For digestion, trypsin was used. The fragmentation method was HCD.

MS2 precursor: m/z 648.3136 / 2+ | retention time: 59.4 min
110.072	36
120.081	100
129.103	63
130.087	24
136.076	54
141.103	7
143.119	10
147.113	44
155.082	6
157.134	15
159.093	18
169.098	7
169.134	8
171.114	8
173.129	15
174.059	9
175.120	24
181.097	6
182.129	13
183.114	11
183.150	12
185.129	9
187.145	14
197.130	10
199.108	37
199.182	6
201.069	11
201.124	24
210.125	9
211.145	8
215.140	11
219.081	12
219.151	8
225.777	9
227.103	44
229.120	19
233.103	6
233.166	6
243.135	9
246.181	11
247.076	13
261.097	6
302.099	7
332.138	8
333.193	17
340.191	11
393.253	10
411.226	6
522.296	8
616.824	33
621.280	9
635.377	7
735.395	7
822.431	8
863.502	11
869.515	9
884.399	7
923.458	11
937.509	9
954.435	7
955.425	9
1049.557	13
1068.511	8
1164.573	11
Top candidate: MDGEDLLEFVK - high, 99%
Chemical formula: C57H90N12O20S
Monoisotopic mass: 1294.6115 Da
Matched intensity: 33%
Cleavages seen: 8 of 10
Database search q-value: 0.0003
Observed mass: 1294.613 Da
What each peak is: immonium F (120.081), y1-H2O (129.103), y1 (147.113), y1-NH3 (130.087), b2 (247.076), y9 (1049.557), a2 (219.081), y10 (1164.573), y7 (863.502), y2 (246.181), y3 (393.253), y4 (522.296), y5 (635.377), int. DGE (302.099)